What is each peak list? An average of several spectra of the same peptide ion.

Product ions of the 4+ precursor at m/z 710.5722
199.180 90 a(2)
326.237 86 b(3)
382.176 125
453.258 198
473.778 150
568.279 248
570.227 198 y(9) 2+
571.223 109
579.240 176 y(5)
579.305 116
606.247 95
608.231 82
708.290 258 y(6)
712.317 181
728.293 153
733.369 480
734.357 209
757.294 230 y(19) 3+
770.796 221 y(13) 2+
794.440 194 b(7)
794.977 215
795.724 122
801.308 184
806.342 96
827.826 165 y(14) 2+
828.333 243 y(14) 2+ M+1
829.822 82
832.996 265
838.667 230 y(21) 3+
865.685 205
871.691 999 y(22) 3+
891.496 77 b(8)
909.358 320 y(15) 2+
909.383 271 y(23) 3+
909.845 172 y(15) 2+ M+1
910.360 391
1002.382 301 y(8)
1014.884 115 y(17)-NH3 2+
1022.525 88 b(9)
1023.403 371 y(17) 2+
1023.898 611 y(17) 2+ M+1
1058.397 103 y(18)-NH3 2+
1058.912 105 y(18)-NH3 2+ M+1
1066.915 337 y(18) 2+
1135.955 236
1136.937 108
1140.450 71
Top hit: LIVLMHSPMYNSNEAHYMEGESMR
Est. probability: 0.99
Alternative assignments: n/a
Modified residues: none | Calculated monoisotopic mass: 2838.2598 Da | Bonds covered: 14 of 23 | Residues the ladder does not order: L4-M5, S12-A15, Y17-M18, G20-R24

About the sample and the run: In terms of species, the sample is from Zea mays. Dissociation method: CID.